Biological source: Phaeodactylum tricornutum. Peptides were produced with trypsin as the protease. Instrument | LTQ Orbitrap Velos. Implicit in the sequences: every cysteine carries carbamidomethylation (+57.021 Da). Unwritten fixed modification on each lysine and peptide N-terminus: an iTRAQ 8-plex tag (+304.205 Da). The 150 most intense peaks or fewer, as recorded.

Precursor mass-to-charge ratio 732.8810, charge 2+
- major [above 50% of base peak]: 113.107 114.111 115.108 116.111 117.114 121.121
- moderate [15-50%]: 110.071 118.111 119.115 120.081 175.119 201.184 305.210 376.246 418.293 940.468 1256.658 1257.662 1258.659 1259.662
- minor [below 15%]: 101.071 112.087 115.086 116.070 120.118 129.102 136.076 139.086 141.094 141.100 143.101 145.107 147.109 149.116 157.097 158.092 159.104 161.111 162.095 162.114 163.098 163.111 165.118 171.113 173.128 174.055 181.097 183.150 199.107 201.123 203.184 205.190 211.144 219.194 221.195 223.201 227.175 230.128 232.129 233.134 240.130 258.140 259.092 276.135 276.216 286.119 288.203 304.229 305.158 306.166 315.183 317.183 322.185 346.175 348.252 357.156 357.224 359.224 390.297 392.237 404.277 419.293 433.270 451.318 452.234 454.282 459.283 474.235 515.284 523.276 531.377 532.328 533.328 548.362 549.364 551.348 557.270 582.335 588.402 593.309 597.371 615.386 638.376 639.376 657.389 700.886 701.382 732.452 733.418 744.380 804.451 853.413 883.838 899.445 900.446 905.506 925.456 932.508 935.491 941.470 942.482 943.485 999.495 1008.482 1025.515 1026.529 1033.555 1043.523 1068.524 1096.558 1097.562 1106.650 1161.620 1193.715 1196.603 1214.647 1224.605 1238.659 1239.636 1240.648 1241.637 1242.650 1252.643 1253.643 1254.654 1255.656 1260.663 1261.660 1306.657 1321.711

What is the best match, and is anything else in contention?
- AM(ox)PTFQFFR (very high, 98%)

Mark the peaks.
175.119 [y_1]; 322.185 [y_2]; 744.380 [y_5]; 942.482 [y_7]; 376.246 [b_1]; 523.276 [b_2]; 158.092 [y_1-17]; 305.158 [y_2-17]; 452.234 [y_3-17]; 925.456 [y_7-17]; 1025.515 [y_8-64]; 459.283 [b_2-64]; 804.451 [b_5-64]; 932.508 [b_6-64]; 348.252 [a_1]; 700.886 [precursor-64(2+)]; 101.071 [imm(Q)]; 112.087 [imm(R-17)]; 305.210 [tag ion]; 113.107 [tag reporter]; 114.111 [tag reporter]; 115.108 [tag reporter]; 116.111 [tag reporter]; 117.114 [tag reporter]; 118.111 [tag reporter]; 119.115 [tag reporter]; 120.118 [tag reporter]; 121.121 [tag reporter]; 701.382 [precursor-64(2+) 13C]; 943.485 [y_7 13C]

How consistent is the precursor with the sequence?
The m/z should be 732.8842 in theory, so the error is -4.3 ppm.

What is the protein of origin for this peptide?
Thioredoxin (Trx-h1, B7G0C9), residues 73 to 81.

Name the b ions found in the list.
b1 and b2.